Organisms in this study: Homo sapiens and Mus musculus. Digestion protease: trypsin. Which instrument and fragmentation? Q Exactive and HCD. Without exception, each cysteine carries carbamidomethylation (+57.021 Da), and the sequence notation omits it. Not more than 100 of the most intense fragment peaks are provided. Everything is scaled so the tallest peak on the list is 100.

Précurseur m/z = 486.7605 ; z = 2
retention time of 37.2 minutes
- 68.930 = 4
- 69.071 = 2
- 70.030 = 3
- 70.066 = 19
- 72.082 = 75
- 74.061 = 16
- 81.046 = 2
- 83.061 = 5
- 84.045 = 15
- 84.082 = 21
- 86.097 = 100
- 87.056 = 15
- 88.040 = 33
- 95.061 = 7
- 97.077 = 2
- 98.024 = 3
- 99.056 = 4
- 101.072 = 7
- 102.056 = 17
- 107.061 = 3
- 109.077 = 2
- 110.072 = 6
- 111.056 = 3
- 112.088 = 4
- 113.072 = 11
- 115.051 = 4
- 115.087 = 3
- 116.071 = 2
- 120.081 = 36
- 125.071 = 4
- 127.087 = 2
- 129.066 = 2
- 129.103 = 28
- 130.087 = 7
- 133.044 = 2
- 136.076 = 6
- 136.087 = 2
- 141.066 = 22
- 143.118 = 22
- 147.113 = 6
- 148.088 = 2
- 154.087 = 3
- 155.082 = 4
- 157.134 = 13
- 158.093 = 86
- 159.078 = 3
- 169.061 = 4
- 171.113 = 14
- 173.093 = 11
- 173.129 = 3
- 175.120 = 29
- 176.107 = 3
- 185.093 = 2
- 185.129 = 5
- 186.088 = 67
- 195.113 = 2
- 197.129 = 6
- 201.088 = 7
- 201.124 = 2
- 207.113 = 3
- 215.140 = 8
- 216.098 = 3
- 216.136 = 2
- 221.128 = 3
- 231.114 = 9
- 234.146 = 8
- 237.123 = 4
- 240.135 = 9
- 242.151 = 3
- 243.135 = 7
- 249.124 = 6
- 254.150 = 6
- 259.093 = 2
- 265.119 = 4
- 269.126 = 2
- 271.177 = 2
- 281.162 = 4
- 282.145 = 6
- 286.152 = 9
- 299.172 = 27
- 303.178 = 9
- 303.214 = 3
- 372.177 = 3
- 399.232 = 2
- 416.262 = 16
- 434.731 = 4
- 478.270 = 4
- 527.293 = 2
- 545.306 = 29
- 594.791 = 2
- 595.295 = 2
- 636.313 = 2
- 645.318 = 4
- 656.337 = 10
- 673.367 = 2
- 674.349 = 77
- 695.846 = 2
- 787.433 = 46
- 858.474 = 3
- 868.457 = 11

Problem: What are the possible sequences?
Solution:
* NAIQ[Deamidated]EIQR, 99%

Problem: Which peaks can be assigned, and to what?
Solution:
84.045  imm(E-H2O)
86.097  imm(L/I)
87.056  a1
101.072  imm(Q)
102.056  imm(E)
112.088  imm(R-NH3)
157.134  AI-CO internal
158.093  a2
169.061  b2-NH3
175.120  y1
185.129  AI internal
186.088  b2
215.140  IQ[Deamidated]-CO internal
242.151  IQ internal
243.135  IQ[Deamidated] internal
259.093  Q[Deamidated]E internal
271.177  a3
281.162  b3-H2O
282.145  b3-NH3
286.152  y2-NH3
299.172  b3
303.178  y2
372.177  IQ[Deamidated]E internal
399.232  y3-NH3
416.262  y3
527.293  y4-H2O
545.306  y4
656.337  y5-H2O
674.349  y5
787.433  y6
858.474  y7

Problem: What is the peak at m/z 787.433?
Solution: The signal at m/z 787.433 corresponds to y6, namely the last 6 residues (IQEIQR), charge 1+.

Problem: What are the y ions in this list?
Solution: y1, y2, y3, y4, y5, y6 and y7.

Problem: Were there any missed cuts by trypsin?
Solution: Missed sites: 0.

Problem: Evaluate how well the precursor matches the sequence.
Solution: Calculated m/z: 486.7591; error: +2.9 ppm.